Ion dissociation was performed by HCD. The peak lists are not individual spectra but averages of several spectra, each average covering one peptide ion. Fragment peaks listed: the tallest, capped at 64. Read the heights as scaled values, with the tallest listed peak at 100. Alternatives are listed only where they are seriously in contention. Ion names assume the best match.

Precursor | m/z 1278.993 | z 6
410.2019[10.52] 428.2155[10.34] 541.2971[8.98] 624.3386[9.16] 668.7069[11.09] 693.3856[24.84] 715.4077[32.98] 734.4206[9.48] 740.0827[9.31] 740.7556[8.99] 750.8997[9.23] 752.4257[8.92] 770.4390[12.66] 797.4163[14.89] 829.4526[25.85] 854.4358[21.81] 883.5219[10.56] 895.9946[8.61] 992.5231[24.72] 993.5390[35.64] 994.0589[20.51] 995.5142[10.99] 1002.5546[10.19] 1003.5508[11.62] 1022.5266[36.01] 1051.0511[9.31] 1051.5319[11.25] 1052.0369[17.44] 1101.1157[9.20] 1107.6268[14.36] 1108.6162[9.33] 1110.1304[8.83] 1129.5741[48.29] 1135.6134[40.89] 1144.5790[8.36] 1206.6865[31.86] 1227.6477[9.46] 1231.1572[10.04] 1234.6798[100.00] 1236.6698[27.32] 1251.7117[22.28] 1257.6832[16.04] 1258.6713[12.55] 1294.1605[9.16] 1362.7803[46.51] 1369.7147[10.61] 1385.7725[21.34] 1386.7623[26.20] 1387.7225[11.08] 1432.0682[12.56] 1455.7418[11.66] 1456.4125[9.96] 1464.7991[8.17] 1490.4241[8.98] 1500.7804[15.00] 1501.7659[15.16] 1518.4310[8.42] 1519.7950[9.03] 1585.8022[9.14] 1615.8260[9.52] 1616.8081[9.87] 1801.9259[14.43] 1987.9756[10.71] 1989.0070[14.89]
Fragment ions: 715.4077 = y6, 829.4526 = y7 +N, 992.5231 = y8 +Y, 1129.5741 = y9 +H, 1257.6832 = y10 +K, 1385.7725 = y11 +K, 693.3856 = y11(2+), 1500.7804 = y12 +D, 750.8997 = y12(2+), 1615.8260 = y13 +D, 1801.9259 = y14 +W, 1987.9756 = y15 +W, 1051.0511 = y16(2+) +I, 797.4163 = b7, 854.4358 = b8 +G, 1022.5266 = b10 +PA, 1135.6134 = b11 +L, 1234.6798 = b12 +V, 1362.7803 = b13 +K, 1002.5546 = b19(2+), 668.7069 = b19(3+), 740.0827 = b21(3+) +LT, 1369.7147 = b39(3+), 993.5390 = b19-H2O(2+), 994.0589 = b19-NH3(2+), 1101.1157 = b21-NH3(2+), 1231.1572 = b23-H2O(2+), 1989.0070 = b38-NH3(2+), 1107.6268 = a11, 1206.6865 = a12, 428.2155 = int. PTQT, 541.2971 = int. PTQTL, 1108.6162 = a11 M+1, 1258.6713 = y10 M+1, 1386.7623 = y11 M+1, 1501.7659 = y12 M+1, 1616.8081 = y13 M+1
Peptide call: Q[Gln->pyro-Glu]VTLRESGPALVKPTQTLTLTC[Carbamidomethyl]TFSGFSLSTAGMSVGWIRQPPGKALEWLADIWWDDKKHYNPSLKDR (0.90)
Modifications: cyclisation to pyroglutamate on Q1 and carbamidomethylation on C22
Backbone bonds with an ion: 20 of 67
Order taken from the database: Q1-S7, P9-A10, P14-T19, L20-T21, C22-I39, R40-D52, P63-R68